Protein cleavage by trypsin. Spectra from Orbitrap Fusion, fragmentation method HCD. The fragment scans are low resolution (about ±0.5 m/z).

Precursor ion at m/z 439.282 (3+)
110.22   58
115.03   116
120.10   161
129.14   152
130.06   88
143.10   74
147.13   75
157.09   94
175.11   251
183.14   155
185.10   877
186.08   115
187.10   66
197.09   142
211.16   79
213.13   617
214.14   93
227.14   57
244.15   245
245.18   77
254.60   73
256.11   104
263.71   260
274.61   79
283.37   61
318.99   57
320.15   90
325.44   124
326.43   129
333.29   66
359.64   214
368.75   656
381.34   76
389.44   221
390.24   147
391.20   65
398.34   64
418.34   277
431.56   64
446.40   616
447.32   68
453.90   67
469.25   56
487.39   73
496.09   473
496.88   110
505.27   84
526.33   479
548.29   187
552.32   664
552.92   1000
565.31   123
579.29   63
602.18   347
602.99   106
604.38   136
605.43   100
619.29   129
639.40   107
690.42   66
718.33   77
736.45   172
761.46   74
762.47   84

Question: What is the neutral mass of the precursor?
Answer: 1314.824 Da, obtained as 3 × (m/z − 1.00728).

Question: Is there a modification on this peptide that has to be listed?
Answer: The answer is no.

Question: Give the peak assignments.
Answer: 185.10 (a2); 552.32 (y10++); 368.75 (y10+++); 213.13 (b2); 446.40 (y8++); 496.09 (y9++); 602.18 (y11++); 175.11 (y1); 548.29 (y4-NH3); 326.43 (b3); 619.29 (y5-NH3); 565.31 (y4); 690.42 (y6-NH3); 283.37 (y4++); 110.22 (H immonium)

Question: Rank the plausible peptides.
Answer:
1. IVLVLAAAPHRR (confidence 99%)

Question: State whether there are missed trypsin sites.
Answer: The count is 1, after R11.

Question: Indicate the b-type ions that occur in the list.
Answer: b2 and b3.

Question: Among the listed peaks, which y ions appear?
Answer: y1, y4, y8, y9, y10 and y11.